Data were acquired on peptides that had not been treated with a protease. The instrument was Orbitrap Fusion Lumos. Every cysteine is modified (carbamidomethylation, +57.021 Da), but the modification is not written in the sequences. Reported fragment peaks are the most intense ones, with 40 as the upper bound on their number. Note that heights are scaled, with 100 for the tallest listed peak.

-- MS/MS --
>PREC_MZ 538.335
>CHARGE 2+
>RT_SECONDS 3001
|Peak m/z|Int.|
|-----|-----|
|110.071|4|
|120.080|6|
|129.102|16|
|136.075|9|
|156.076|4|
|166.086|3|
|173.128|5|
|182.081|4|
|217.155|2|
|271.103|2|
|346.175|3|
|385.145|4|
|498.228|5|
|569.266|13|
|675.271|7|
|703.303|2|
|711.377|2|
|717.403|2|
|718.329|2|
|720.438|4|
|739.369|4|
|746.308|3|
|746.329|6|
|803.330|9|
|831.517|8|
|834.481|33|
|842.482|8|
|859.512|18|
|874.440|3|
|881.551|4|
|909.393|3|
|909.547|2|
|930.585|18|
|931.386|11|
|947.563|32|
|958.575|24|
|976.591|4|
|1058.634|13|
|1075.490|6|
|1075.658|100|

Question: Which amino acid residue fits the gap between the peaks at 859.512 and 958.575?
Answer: Between the peaks lies a gap of 99.063, matching valine (V), for which the residue mass is 99.068.

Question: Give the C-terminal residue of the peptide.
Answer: Valine [V].

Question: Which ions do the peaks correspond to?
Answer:
  217.155 y2 +VV
  720.438 y6
  834.481 y7 +N
  947.563 y8 +L
  859.512 b7
  958.575 b8 +V
  842.482 b7-NH3
  831.517 a7
  930.585 a8
  1075.658 parent
  120.080 immonium F

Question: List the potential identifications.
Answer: KLNSRLFVV
Confidence: 99%

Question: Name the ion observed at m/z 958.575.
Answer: The ion observed at m/z 958.575 is b8. It represents the first 8 residues (KLNSRLFV), charge 1+.

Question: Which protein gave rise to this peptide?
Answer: Cryptochrome-2 (CRY2, Q49AN0, Homo sapiens), residues 87 to 95.

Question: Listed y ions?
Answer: y2, y6, y7 and y8.